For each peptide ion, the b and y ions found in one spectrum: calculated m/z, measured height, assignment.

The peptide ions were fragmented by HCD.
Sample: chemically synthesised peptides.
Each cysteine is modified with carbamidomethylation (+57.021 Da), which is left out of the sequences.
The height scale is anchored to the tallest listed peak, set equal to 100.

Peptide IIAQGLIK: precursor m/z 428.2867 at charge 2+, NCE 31
> 147.113 7 (y1)
> 227.175 13 (b2)
> 260.197 14 (y2)
> 298.213 1 (b3)
> 371.745 1 (y7^2)
> 373.281 3 (y3)
> 430.302 16 (y4)
> 483.293 9 (b5)
> 558.361 7 (y5)
> 596.377 2 (b6)
> 629.398 100 (y6)
> 742.482 27 (y7)

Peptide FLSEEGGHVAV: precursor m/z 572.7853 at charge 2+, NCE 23
> 118.086 7 (y1)
> 189.123 4 (y2)
> 261.160 40 (b2)
> 288.192 1 (y3)
> 348.192 8 (b3)
> 429.193 2 (b8^2)
> 442.709 6 (y9^2)
> 477.234 2 (b4)
> 478.727 6 (b9^2)
> 482.272 1 (y5)
> 499.251 4 (y10^2)
> 514.246 14 (b10^2)
> 539.294 10 (y6)
> 606.277 2 (b5)
> 668.336 13 (y7)
> 797.379 10 (y8)
> 857.379 3 (b8)
> 884.411 100 (y9)
> 956.447 5 (b9)
> 997.495 6 (y10)
> 1027.484 7 (b10)

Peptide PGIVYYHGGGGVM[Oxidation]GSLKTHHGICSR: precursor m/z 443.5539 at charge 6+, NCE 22
> 155.081 5 (b2)
> 175.119 1 (y1)
> 262.151 1 (y2)
> 268.136 1 (y4^2)
> 268.166 8 (b3)
> 323.156 2 (y8^3)
> 365.177 11 (y6^2)
> 367.234 5 (b4)
> 403.549 2 (y10^3)
> 415.713 3 (b7^2)
> 422.182 6 (y3)
> 432.559 3 (y11^3)
> 451.567 68 (y12^3)
> 472.735 1 (b9^2)
> 484.230 4 (y8^2)
> 500.578 100 (y13^3)
> 501.246 44 (b10^2)
> 529.756 65 (b11^2)
> 533.601 2 (y14^3)
> 535.266 2 (y4)
> 548.277 4 (y9^2)
> 579.291 19 (b12^2)
> 592.287 8 (y5)
> 604.819 2 (y10^2)
> 609.630 2 (y18^3)
> 648.336 2 (y11^2)
> 676.846 3 (y12^2)
> 729.346 1 (y6)
> 1058.505 2 (b11)

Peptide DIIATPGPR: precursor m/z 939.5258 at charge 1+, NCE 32
> 175.119 8 (y1)
> 229.118 14 (b2)
> 272.172 10 (y2)
> 342.202 32 (b3)
> 413.239 22 (b4)
> 426.246 53 (y4)
> 514.287 9 (b5)
> 598.331 8 (y6)
> 824.499 100 (y8)

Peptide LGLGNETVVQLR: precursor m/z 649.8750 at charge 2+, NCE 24
> 171.113 15 (b2)
> 175.119 19 (y1)
> 284.197 15 (b3)
> 288.203 21 (y2)
> 341.218 11 (b4)
> 416.262 44 (y3)
> 455.261 12 (b5)
> 479.769 5 (y8^2)
> 508.280 5 (y9^2)
> 515.330 68 (y4)
> 564.822 50 (y10^2)
> 584.304 10 (b6)
> 593.333 25 (y11^2)
> 614.398 39 (y5)
> 685.352 8 (b7)
> 715.446 98 (y6)
> 784.420 10 (b8)
> 844.489 51 (y7)
> 883.488 9 (b9)
> 958.532 42 (y8)
> 1011.547 3 (b10)
> 1015.553 100 (y9)
> 1124.631 5 (b11)
> 1128.637 10 (y10)
> 1185.659 10 (y11)

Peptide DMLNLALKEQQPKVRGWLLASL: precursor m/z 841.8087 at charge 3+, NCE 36
> 132.102 30 (y1)
> 219.134 83 (y2)
> 247.075 100 (b2)
> 290.171 8 (y3)
> 360.159 33 (b3)
> 403.255 1 (y4)
> 474.202 31 (b4)
> 578.805 2 (b10^2)
> 587.286 18 (b5)
> 620.382 4 (y11^2)
> 658.323 11 (b6)
> 684.411 2 (y12^2)
> 748.441 3 (y13^2)
> 759.440 2 (y7)
> 771.407 3 (b7)
> 812.962 6 (y14^2)
> 877.010 13 (y15^2)
> 882.993 1 (b15^2)
> 911.504 1 (b16^2)
> 915.541 7 (y8)
> 933.552 12 (y16^2)
> 969.070 24 (y17^2)
> 1004.543 4 (b17^2)
> 1014.609 6 (y9)
> 1025.612 11 (y18^2)
> 1028.544 4 (b9)
> 1061.085 10 (b18^2)
> 1082.634 18 (y19^2)
> 1117.628 10 (b19^2)
> 1139.176 7 (y20^2)
> 1142.704 2 (y10)
> 1153.146 8 (b20^2)
> 1156.603 2 (b10)
> 1196.662 2 (b21^2)
> 1239.757 20 (y11)
> 1284.662 2 (b11)
> 1367.816 2 (y12)

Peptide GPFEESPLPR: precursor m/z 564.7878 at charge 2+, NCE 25
> 155.081 63 (b2)
> 175.119 4 (y1)
> 272.172 36 (y2)
> 285.174 1 (y5^2)
> 302.150 43 (b3)
> 385.256 4 (y3)
> 414.217 1 (y7^2)
> 431.193 36 (b4)
> 482.309 72 (y4)
> 487.751 13 (y8^2)
> 536.277 35 (y9^2)
> 560.235 23 (b5)
> 569.341 100 (y5)
> 647.267 14 (b6)
> 698.383 88 (y6)
> 744.320 1 (b7)
> 827.426 72 (y7)
> 857.404 10 (b8)
> 954.457 1 (b9)
> 974.494 49 (y8)

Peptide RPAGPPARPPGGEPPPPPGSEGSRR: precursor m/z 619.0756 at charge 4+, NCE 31
> 175.119 3 (y1)
> 238.140 4 (y4^2)
> 402.235 7 (b8^2)
> 411.883 3 (y12^3)
> 414.223 4 (b13^3)
> 446.574 13 (b14^3)
> 471.741 4 (y9^2)
> 478.925 4 (b15^3)
> 520.268 7 (y10^2)
> 557.613 6 (y17^3)
> 568.794 3 (y11^2)
> 604.316 9 (y5)
> 617.320 30 (y12^2)
> 620.831 100 (b13^2)
> 669.357 16 (b14^2)
> 717.884 2 (b15^2)
> 748.370 3 (y7)
> 766.410 3 (b16^2)
> 767.061 3 (b24^3)
> 773.065 10 (y24^3)
> 787.390 4 (y16^2)
> 835.916 5 (y17^2)
> 845.422 12 (y8)
> 942.475 7 (y9)

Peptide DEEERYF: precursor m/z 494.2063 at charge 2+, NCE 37
> 166.086 100 (y1)
> 245.077 33 (b2)
> 329.150 12 (y2)
> 374.119 2 (b3)
> 485.251 24 (y3)
> 614.293 59 (y4)
> 659.263 9 (b5)
> 743.336 93 (y5)
> 872.378 4 (y6)